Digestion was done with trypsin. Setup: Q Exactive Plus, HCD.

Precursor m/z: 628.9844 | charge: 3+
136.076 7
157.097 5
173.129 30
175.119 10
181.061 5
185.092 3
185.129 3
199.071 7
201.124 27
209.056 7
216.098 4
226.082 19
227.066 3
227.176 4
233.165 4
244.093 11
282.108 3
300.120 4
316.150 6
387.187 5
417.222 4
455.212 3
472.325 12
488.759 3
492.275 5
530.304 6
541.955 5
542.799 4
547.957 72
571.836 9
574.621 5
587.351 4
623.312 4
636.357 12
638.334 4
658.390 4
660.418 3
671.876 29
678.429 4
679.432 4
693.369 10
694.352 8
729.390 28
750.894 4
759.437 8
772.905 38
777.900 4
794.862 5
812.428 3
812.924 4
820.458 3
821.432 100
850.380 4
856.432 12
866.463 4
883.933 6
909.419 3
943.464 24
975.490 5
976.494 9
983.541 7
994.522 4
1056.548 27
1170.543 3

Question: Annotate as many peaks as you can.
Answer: y_15++ (821.432) | y_15+++ (547.957) | y_14++ (772.905) | y_12++ (671.876) | y_13++ (729.390) | b_2-H2O (226.082) | y_4 (472.325) | y_11++ (636.357) | b_2 (244.093) | y_1 (175.119) | y_10++ (571.836) | y_7 (759.437) | internal PS-CO (157.097) | a_2 (216.098) | y_5 (587.351) | p-NH3+++ (623.312) | internal PSD (300.120) | y_15-NH3++ (812.924) | y_6 (658.390) | b_2-NH3 (227.066) | y_15-H2O++ (812.428) | internal PS (185.092) | internal LA (185.129) | internal PSD-H2O (282.108)

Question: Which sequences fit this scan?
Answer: ENPSDAENRITADLALR
Posterior probability: 0.99